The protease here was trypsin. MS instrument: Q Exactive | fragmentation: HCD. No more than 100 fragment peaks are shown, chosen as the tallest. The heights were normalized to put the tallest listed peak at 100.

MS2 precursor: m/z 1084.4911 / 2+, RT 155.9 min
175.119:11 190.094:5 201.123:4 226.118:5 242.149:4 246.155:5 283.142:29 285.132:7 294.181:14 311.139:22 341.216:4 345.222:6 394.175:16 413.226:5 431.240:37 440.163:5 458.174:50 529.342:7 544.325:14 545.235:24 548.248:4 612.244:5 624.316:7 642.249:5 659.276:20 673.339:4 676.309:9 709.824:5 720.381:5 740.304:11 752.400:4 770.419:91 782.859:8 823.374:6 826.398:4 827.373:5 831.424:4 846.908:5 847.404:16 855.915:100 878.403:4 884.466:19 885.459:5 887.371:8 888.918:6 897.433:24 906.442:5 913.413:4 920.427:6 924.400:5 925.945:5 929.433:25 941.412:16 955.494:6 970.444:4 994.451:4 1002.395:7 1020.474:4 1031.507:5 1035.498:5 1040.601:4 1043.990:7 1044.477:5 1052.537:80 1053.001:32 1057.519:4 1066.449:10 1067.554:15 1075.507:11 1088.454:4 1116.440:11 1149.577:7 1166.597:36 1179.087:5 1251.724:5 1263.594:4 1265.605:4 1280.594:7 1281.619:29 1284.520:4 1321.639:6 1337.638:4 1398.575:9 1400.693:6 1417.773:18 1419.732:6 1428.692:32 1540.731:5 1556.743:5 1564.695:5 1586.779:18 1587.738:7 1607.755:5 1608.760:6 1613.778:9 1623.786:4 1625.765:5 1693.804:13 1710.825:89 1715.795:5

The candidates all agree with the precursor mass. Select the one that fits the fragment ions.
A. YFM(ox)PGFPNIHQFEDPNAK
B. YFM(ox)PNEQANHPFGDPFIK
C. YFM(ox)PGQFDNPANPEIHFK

Answer C: YFM(ox)PGQFDNPANPEIHFK. Matched b and y ions by option: 8 for A, 6 for B and 24 for C.

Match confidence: 90%
Interpreted peaks: a2 (283.142), HF internal (285.132), y2 (294.181), b2 (311.139), b3-CH4SO (394.175), y3-H2O (413.226), y3 (431.240), b3-H2O (440.163), b3 (458.174), y4 (544.325), PGQFD internal (545.235), b5-CH4SO (548.248), b5 (612.244), PEIHF internal (624.316), PGQFDN internal (659.276), b6-CH4SO (676.309), b6 (740.304), y6-H2O (752.400), y6 (770.419), b7-CH4SO (823.374), y15-H2O^2+ (846.908), y15-NH3^2+ (847.404), y15^2+ (855.915), y7 (884.466), b7 (887.371), y16-CH4SO^2+ (897.433), y16-H2O^2+ (920.427), y16^2+ (929.433), y8 (955.494), y17-NH3^2+ (994.451), b8 (1002.395), y9 (1052.537), precursor-H2O^2+ (1075.507), a9 (1088.454), b9 (1116.440), y10-NH3 (1149.577), y10 (1166.597), y11-H2O (1263.594), y11 (1281.619), b11 (1284.520), b12 (1398.575), y12 (1428.692), y13 (1556.743), y14 (1613.778), y15-NH3 (1693.804), y15 (1710.825)